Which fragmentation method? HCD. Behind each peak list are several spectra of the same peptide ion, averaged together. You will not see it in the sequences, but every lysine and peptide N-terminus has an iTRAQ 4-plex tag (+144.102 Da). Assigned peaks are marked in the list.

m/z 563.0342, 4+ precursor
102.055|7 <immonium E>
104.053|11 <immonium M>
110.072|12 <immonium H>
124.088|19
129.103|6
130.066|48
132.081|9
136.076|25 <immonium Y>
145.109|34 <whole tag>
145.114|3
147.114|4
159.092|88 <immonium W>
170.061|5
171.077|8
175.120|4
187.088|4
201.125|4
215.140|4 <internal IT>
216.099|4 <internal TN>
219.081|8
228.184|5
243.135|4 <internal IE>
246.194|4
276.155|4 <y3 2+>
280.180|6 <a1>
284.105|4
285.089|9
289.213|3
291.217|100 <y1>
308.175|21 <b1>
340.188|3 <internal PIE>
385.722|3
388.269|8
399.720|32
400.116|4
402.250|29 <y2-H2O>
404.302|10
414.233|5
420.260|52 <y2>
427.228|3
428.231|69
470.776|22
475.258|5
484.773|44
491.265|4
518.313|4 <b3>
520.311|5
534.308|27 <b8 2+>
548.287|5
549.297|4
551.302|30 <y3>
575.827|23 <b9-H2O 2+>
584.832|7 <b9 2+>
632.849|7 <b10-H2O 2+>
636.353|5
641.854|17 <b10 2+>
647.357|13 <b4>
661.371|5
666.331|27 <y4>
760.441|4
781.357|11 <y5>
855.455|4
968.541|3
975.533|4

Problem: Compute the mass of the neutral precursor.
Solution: First m/z − 1.00728, then × 4: 2248.108 Da.

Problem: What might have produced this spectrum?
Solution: YPIEHGIITNWDDMEK - 99%

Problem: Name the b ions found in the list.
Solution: b1, b3, b4, b8, b9 and b10.